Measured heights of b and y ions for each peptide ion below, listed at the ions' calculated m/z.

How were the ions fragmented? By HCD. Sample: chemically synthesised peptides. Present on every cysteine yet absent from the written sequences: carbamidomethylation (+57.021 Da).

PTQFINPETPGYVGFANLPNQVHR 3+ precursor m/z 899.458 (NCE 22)
175.119|8% [y1]
199.108|5% [b2]
312.178|9% [y2]
327.166|20% [b3]
375.704|7% [y6++]
411.246|3% [y3]
432.246|3% [y7++]
474.235|30% [b4]
489.267|5% [y8++]
524.786|4% [y9++]
587.319|40% [b5]
598.320|3% [y10++]
626.831|11% [y11++]
676.365|4% [y12++]
701.362|49% [b6]
750.401|50% [y6]
786.408|7% [y14++]
798.414|2% [b7]
834.934|33% [y15++]
863.485|6% [y7]
885.458|14% [y16++]
927.457|7% [b8]
949.979|5% [y17++]
977.528|13% [y8]
998.505|100% [y18++]
1028.505|16% [b9]
1048.565|7% [y9]
1055.527|62% [y19++]
1112.069|20% [y20++]
1185.603|12% [y21++]
1195.633|4% [y10]
1249.632|2% [y22++]
1252.655|10% [y11]
1345.642|4% [b12]
1351.723|3% [y12]
1444.711|2% [b13]
1501.732|2% [b14]
1668.860|3% [y15]

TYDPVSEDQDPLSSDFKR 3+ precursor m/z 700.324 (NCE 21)
265.118|32% [b2]
380.145|43% [b3]
475.259|5% [y8++]
477.198|2% [b4]
576.266|4% [b5]
596.801|2% [y10++]
652.341|2% [y5]
654.315|5% [y11++]
718.836|3% [y12++]
762.352|18% [y13++]
811.886|6% [y14++]
860.413|100% [y15++]
917.926|97% [y16++]
949.510|4% [y8]
999.458|2% [y17++]
1150.453|2% [b10]

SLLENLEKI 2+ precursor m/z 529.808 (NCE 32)
132.102|20% [y1]
201.123|60% [b2]
260.197|38% [y2]
314.207|10% [b3]
389.239|13% [y3]
502.324|6% [y4]
616.366|28% [y5]
745.409|58% [y6]
799.420|24% [b7]
858.493|100% [y7]

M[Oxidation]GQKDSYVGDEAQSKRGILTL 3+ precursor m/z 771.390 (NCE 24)
132.102|16% [y1]
205.064|8% [b2]
233.150|58% [y2]
333.123|32% [b3]
346.234|11% [y3]
444.287|19% [y8++]
508.317|10% [y9++]
543.835|49% [y10++]
549.232|35% [b10++]
576.245|15% [b5]
608.356|100% [y11++]
613.753|42% [b11++]
649.272|15% [b12++]
663.277|13% [b6]
672.440|12% [y6]
713.301|11% [b13++]
743.915|21% [y14++]
826.340|44% [b7]
868.963|42% [y16++]
887.567|42% [y8]
898.915|25% [b16++]
925.408|23% [b8]
926.476|97% [y17++]
983.968|39% [b18++]
990.523|66% [y18++]
1015.626|28% [y9]
1040.510|45% [b19++]
1083.063|18% [y20++]
1086.663|20% [y10]
1097.457|26% [b10]
1215.706|11% [y11]
1226.499|18% [b11]
1387.754|14% [y13]

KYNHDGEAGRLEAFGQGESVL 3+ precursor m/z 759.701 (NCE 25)
132.102|14% [y1]
231.170|25% [y2]
458.201|4% [b8++]
658.294|6% [b5]
685.826|21% [b12++]
721.345|20% [b13++]
794.879|60% [b14++]
823.390|25% [b15++]
887.419|100% [b16++]
915.930|40% [b17++]
972.417|5% [b9]
980.451|66% [b18++]
1023.967|90% [b19++]
1073.501|41% [b20++]

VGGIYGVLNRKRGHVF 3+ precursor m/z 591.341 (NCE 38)
157.097|16% [b2]
166.086|16% [y1]
214.119|17% [b3]
265.155|2% [y2]
327.203|2% [b4]
402.214|2% [y3]
459.235|2% [y4]
547.287|2% [b6]
563.833|2% [y9++]
613.367|1% [y10++]
615.336|2% [y5]
641.878|21% [y11++]
723.410|52% [y12++]
743.431|4% [y6]
754.434|4% [b14++]
779.952|4% [y13++]
808.463|29% [y14++]
836.973|100% [y15++]